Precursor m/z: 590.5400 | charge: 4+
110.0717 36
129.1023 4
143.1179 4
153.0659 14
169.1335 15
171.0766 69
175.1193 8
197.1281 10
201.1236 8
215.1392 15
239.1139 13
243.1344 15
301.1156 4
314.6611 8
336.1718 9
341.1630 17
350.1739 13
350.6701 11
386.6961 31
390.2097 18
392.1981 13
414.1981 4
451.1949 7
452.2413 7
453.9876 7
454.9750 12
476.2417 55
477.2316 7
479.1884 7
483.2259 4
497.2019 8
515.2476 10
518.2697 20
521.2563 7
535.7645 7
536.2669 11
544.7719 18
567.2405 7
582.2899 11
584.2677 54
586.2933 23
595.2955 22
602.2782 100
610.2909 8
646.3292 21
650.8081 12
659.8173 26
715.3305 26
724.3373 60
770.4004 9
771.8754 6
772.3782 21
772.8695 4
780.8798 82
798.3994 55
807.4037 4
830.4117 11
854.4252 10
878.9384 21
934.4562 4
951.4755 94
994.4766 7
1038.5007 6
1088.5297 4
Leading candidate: (ac)-ELSGSSPVLEETHPAHQQGASR [0.99]
Modified residues: acetylation on the N-terminus; Elemental formula: C98H155N31O37; Cleavages seen: 15 of 21; Protein's organism: Homo sapiens; Observed mass: 2358.131 Da; Residues the ladder does not order: E1-S3, G4-S6, G19-S21
Ions assigned: 951.48 = y9+, 780.88 = y14++, 724.34 = y13++, 476.24 = y9++, 110.07 = imm. H, 659.82 = y12++, 715.33 = y13-H2O++, 586.29 = y16+++, 595.30 = y11++, 878.94 = y16++, 772.38 = y14-NH3++, 646.33 = y6+, 518.27 = y5+, 390.21 = y4+, 544.77 = y10++, 215.14 = int LE-CO, 243.13 = int LE, 169.13 = int PV-CO, 392.20 = y7++, 239.11 = int TH, 650.81 = y12-H2O++, 830.41 = y15++, 854.43 = y8+, 197.13 = int PV, 201.12 = int LS, 497.20 = int EETH, 314.66 = y6-H2O++, 175.12 = y1+, 535.76 = y10-H2O++, 994.48 = y19++, 771.88 = y14-H2O++, 934.46 = y9-NH3+, 1088.53 = y10+, 483.23 = y13+++

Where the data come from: Source species: Homo sapiens. Proteins were cut into peptides with trypsin. Fragmentation by HCD.